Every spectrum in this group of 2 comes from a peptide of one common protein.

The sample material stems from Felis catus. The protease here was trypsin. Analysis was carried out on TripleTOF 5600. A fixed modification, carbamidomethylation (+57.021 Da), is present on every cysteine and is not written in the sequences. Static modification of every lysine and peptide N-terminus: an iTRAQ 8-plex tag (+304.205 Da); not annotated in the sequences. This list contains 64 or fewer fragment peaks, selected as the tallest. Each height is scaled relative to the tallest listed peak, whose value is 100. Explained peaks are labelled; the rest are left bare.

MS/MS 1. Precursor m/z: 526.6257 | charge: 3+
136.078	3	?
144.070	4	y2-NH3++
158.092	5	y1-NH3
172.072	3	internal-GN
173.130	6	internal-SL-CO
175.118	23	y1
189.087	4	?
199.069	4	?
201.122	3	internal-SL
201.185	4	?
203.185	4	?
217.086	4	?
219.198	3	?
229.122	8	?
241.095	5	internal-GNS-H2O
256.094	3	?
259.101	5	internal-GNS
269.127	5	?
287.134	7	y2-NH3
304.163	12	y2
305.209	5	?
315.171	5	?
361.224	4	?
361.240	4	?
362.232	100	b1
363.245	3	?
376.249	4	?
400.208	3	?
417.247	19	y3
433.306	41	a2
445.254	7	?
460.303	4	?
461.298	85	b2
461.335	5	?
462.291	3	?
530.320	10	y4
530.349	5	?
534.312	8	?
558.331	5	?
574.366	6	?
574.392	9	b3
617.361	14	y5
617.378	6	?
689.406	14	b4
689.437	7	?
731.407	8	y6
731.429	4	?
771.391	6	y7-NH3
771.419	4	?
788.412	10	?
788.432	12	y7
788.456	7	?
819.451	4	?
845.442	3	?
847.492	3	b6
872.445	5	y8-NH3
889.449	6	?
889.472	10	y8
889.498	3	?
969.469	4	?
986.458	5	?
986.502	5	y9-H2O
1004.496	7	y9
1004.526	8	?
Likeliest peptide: GVIDTGNSLIER
P(correct): 99%
Other contenders: none found

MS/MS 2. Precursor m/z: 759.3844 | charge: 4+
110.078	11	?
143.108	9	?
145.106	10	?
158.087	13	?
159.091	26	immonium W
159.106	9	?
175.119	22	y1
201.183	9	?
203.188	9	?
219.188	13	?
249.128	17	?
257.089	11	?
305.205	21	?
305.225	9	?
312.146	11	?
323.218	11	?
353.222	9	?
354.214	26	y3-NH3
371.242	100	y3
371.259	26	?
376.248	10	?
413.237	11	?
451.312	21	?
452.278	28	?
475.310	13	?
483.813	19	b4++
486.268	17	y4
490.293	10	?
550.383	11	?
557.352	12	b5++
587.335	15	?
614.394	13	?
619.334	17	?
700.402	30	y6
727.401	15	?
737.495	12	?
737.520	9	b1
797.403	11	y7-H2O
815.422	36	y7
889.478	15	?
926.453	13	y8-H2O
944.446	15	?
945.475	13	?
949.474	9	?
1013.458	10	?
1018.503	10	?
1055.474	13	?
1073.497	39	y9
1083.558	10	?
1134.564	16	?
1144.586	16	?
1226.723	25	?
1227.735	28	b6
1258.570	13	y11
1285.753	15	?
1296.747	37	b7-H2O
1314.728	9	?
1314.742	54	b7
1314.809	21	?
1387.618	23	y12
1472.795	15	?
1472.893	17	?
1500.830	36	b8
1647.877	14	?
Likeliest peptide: KASAFNSWFENAEEDLTDPVR
P(correct): 99%
Other contenders: none found

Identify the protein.
Spectrin alpha, non-erythrocytic 1 (SPTAN1, A0ABI8AFI9).